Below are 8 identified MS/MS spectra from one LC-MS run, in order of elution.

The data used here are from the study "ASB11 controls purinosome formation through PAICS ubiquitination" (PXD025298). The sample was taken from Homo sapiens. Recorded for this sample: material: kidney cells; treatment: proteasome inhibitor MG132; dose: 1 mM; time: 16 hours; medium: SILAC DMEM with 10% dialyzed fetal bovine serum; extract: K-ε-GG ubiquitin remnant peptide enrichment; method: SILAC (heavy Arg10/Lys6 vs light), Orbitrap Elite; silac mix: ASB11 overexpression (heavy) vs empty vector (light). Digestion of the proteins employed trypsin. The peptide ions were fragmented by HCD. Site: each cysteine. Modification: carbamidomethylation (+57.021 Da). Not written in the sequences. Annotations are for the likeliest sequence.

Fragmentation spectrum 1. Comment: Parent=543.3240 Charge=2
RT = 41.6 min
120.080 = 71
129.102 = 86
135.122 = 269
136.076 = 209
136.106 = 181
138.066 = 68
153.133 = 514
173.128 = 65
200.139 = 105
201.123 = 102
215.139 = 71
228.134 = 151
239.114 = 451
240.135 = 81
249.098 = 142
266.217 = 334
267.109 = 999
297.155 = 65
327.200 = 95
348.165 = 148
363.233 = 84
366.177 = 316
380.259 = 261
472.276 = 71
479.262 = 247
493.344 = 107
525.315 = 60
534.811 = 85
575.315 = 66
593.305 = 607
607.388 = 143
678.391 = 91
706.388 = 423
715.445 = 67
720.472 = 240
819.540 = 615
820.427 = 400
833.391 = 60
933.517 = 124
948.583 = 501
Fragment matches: 135.122 -> y1-H2O | 136.106 -> y1-NH3 | 153.133 -> y1 | 200.139 -> internal IN-CO | 228.134 -> internal IN | 239.114 -> a2 | 240.135 -> b4^2+ | 249.098 -> b2-H2O | 266.217 -> y2 | 267.109 -> b2 | 297.155 -> b5^2+ | 327.200 -> internal VIN | 348.165 -> b3-H2O | 363.233 -> y3-NH3 | 366.177 -> b3 | 380.259 -> y3 | 479.262 -> b4 | 493.344 -> y4 | 534.811 -> precursor-NH3^2+ | 593.305 -> b5 | 607.388 -> y5 | 678.391 -> a6 | 706.388 -> b6 | 720.472 -> y6 | 819.540 -> y7 | 820.427 -> b7 | 933.517 -> b8 | 948.583 -> y8
Best match: HEVININLK[Label:13C(6)]
How sure: 99%

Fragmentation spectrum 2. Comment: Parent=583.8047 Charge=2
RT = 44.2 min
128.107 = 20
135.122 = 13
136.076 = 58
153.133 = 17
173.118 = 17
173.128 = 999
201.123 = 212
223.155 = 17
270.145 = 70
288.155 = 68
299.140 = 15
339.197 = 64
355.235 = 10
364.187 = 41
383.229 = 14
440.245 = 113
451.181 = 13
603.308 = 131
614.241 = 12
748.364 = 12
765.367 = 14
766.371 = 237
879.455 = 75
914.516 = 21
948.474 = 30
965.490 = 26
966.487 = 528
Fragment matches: 135.122 -> y1-H2O | 136.076 -> immonium Y | 153.133 -> y1 | 173.128 -> a2 | 201.123 -> b2 | 270.145 -> b3-H2O | 288.155 -> b3 | 339.197 -> y3 | 364.187 -> internal SLY | 383.229 -> b4-H2O | 440.245 -> y4 | 451.181 -> internal YTGE | 603.308 -> y5 | 748.364 -> y6-H2O | 766.371 -> y6 | 879.455 -> y7 | 948.474 -> y8-H2O | 966.487 -> y8
Best match: SISLYYTGEK[Label:13C(6)]
How sure: 99%

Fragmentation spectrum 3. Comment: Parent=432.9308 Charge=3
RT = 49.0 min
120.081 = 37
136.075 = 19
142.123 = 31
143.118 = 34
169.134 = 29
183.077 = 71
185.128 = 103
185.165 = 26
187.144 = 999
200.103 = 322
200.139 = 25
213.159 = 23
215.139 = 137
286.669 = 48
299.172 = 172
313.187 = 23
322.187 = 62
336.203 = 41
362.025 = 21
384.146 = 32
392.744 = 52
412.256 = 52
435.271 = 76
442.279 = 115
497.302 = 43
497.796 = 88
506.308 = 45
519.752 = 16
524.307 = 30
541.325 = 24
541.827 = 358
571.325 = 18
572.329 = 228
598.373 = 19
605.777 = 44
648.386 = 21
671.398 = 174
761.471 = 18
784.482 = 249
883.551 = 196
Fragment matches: 185.128 -> y1 | 185.165 -> internal VL-CO | 187.144 -> a2 | 200.103 -> internal AQ | 213.159 -> internal VL | 215.139 -> b2 | 286.669 -> y4^2+ | 299.172 -> internal AQV | 313.187 -> internal IAQ | 322.187 -> y2 | 336.203 -> y5^2+ | 392.744 -> y6^2+ | 412.256 -> internal IAQV | 435.271 -> y3 | 442.279 -> y7^2+ | 497.796 -> y8-NH3^2+ | 506.308 -> y8^2+ | 541.827 -> y9^2+ | 572.329 -> y4 | 598.373 -> y10^2+ | 671.398 -> y5 | 784.482 -> y6 | 883.551 -> y7
Best match: TIAQVLVHLHR[Label:13C(6)15N(4)]
How sure: 99%

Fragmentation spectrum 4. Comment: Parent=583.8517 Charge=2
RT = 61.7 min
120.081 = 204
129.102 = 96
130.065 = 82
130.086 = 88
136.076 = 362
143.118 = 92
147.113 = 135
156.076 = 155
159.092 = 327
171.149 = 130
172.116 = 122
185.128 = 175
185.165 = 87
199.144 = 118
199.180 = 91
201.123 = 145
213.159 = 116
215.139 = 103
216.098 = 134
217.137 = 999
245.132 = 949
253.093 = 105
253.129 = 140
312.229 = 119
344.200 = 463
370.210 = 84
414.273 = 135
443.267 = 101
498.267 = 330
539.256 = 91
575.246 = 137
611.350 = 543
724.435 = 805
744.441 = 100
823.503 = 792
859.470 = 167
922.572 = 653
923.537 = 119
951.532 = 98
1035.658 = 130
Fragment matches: 171.149 -> internal VV-CO | 185.128 -> y1 | 185.165 -> internal LV-CO | 199.144 -> internal VV | 213.159 -> internal LV | 217.137 -> a2 | 245.132 -> b2 | 312.229 -> internal LVV | 344.200 -> b3 | 370.210 -> y3 | 443.267 -> b4 | 498.267 -> y4 | 611.350 -> y5 | 724.435 -> y6 | 823.503 -> y7 | 922.572 -> y8 | 1035.658 -> y9
Best match: MLVVLLQANR[Label:13C(6)15N(4)]
How sure: 99%

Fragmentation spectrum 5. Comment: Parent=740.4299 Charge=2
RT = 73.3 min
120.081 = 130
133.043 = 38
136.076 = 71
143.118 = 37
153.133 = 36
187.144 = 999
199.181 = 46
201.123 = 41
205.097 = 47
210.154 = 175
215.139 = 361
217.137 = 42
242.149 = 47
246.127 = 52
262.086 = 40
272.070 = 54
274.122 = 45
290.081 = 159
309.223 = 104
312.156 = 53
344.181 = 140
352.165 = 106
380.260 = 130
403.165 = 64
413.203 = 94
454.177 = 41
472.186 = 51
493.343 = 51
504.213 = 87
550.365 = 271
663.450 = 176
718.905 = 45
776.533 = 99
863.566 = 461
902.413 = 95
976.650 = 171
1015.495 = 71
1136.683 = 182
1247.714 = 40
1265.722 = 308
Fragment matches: 133.043 -> immonium C(cam) | 153.133 -> y1 | 187.144 -> a2 | 201.123 -> internal IS | 210.154 -> y2 | 215.139 -> b2 | 242.149 -> internal GLA | 246.127 -> internal CI-CO | 262.086 -> internal EC-CO | 272.070 -> internal EC-H2O | 274.122 -> internal CI | 290.081 -> internal EC | 309.223 -> y3 | 344.181 -> b3 | 380.260 -> y4 | 403.165 -> internal IEC | 493.343 -> y5 | 504.213 -> b4 | 550.365 -> y6 | 663.450 -> y7 | 776.533 -> y8 | 863.566 -> y9 | 976.650 -> y10 | 1136.683 -> y11 | 1247.714 -> y12-H2O | 1265.722 -> y12
Best match: TIECISLIGLAVGK[Label:13C(6)]
How sure: 99%

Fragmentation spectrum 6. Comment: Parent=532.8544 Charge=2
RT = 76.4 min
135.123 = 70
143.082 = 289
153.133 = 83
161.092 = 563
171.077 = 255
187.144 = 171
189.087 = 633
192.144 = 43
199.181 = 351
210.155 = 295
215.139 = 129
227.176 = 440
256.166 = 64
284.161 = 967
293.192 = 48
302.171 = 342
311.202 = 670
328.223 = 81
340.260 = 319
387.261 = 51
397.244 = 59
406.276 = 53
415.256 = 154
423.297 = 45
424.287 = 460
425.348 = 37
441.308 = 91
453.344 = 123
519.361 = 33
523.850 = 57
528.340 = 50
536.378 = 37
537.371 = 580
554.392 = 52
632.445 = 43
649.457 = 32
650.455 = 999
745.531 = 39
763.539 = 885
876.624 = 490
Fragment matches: 135.123 -> y1-H2O | 153.133 -> y1 | 161.092 -> a2 | 171.077 -> b2-H2O | 187.144 -> internal TL-CO | 189.087 -> b2 | 192.144 -> y2-H2O | 199.181 -> internal LL-CO | 210.155 -> y2 | 215.139 -> internal TL | 227.176 -> internal LL | 284.161 -> b3-H2O | 293.192 -> y3-H2O | 302.171 -> b3 | 311.202 -> y3 | 328.223 -> internal TLL | 340.260 -> internal LLL | 387.261 -> a4 | 397.244 -> b4-H2O | 406.276 -> y4-H2O | 415.256 -> b4 | 424.287 -> y4 | 441.308 -> internal TLLL | 453.344 -> internal LLLL | 519.361 -> y5-H2O | 523.850 -> precursor-H2O^2+ | 528.340 -> b5 | 537.371 -> y5 | 632.445 -> y6-H2O | 650.455 -> y6 | 745.531 -> y7-H2O | 763.539 -> y7 | 876.624 -> y8
Best match: STLLLLLTGK[Label:13C(6)]
How sure: 99%

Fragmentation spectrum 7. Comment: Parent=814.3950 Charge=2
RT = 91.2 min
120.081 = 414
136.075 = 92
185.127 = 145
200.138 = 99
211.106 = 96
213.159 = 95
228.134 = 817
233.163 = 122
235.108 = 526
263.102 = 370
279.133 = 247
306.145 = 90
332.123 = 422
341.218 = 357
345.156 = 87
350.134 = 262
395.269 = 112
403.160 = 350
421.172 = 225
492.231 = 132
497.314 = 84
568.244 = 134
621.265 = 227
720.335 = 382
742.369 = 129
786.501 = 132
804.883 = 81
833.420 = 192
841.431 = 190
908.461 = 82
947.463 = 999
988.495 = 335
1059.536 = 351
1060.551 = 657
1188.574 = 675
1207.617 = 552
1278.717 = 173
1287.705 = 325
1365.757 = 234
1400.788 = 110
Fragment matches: 120.081 -> immonium F | 185.127 -> y1 | 200.138 -> internal IN-CO | 213.159 -> internal LV | 228.134 -> internal IN | 235.108 -> a2 | 263.102 -> b2 | 306.145 -> internal FSA | 332.123 -> b3-H2O | 341.218 -> internal INL | 345.156 -> y2 | 350.134 -> b3 | 403.160 -> b4-H2O | 421.172 -> b4 | 492.231 -> y3 | 568.244 -> b5 | 621.265 -> y4 | 720.335 -> y5 | 833.420 -> y6 | 947.463 -> y7 | 1060.551 -> y8 | 1207.617 -> y9
Best match: DFSAFINLVEFCR[Label:13C(6)15N(4)]
How sure: 99%

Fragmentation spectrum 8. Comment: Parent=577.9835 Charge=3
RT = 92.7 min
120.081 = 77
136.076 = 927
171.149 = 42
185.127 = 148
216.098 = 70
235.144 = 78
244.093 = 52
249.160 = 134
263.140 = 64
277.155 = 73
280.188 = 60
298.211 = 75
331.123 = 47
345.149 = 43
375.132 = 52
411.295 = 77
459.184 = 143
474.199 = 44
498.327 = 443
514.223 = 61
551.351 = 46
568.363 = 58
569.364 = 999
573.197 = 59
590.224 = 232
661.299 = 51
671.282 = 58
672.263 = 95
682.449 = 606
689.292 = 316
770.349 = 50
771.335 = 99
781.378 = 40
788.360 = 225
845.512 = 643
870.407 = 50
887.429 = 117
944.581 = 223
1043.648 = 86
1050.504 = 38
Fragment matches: 136.076 -> immonium Y | 185.127 -> y1 | 216.098 -> b2 | 235.144 -> internal VY-CO | 244.093 -> internal DQ | 249.160 -> internal YL-CO | 263.140 -> internal VY | 277.155 -> internal YL | 298.211 -> y2 | 331.123 -> b3 | 375.132 -> internal DQM | 411.295 -> y3 | 459.184 -> b4 | 474.199 -> internal DQMV | 498.327 -> y4 | 551.351 -> y5-H2O | 569.364 -> y5 | 573.197 -> b5-NH3 | 590.224 -> b5 | 661.299 -> a6 | 671.282 -> b6-H2O | 672.263 -> b6-NH3 | 682.449 -> y6 | 689.292 -> b6 | 770.349 -> b7-H2O | 771.335 -> b7-NH3 | 788.360 -> b7 | 845.512 -> y7 | 870.407 -> b8-NH3 | 887.429 -> b8 | 944.581 -> y8 | 1043.648 -> y9
Best match: TNDQMVVVYLASLIR[Label:13C(6)15N(4)]
How sure: 99%